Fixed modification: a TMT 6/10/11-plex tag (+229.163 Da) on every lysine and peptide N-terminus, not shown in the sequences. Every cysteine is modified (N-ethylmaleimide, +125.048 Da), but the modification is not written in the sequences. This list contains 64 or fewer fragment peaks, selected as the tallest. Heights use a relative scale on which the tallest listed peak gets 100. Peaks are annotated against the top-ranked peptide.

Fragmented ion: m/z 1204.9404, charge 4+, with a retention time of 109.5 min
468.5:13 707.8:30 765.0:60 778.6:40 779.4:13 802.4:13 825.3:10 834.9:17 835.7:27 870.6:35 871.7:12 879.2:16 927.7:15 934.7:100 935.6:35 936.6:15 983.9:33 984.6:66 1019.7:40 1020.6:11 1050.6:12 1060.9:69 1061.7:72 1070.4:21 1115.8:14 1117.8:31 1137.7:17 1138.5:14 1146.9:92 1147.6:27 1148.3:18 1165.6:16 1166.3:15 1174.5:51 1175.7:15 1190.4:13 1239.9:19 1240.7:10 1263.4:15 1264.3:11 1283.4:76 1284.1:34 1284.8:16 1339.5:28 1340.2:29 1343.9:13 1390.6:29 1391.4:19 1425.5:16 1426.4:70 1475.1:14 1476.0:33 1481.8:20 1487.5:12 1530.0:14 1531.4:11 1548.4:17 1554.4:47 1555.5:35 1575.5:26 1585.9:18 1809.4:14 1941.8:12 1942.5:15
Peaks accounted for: 778.6: b10^2+; 802.4: b3; 834.9: b11^2+; 870.6: b12^2+; 934.7: b13^2+; 983.9: b14^2+ or y22^3+; 1019.7: b15^2+; 1070.4: b16^2+; 1239.9: y17^2+ or y29^3+; 1263.4: b20^2+; 1283.4: y18^2+; 1339.5: y19^2+; 1390.6: y20^2+; 1425.5: y21^2+; 1426.4: b9; 1475.1: y22^2+; 1809.4: y28^2+; 1941.8: b31^2+
Putative peptide: QSKPVTTPEEIAQVATISAN[+0.9840]GDKDIGNIISDAMKK (about even, 60%); or QSKPVTTPEEIAQVATISANGDKDIGNIISDAMKK at M+1 (less likely, 25%); or QSKPVTTPEEIAQVATISANGDKDIGN[+0.9840]IISDAMKK (less likely, 5%)
Source protein: 60 kDa heat shock protein, mitochondrial (Hspd1, P63038) | Residues: 158-192 | Species: Mus musculus

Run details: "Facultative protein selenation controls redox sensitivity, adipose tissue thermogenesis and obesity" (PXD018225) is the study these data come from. This sample is of Mus musculus origin. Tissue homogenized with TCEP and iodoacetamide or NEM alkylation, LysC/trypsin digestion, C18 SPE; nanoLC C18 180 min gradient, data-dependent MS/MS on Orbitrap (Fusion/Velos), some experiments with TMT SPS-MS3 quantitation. Protein cleavage by trypsin. Which instrument and fragmentation? LTQ Orbitrap Velos and CID. Fragment tolerance: 0.5 m/z.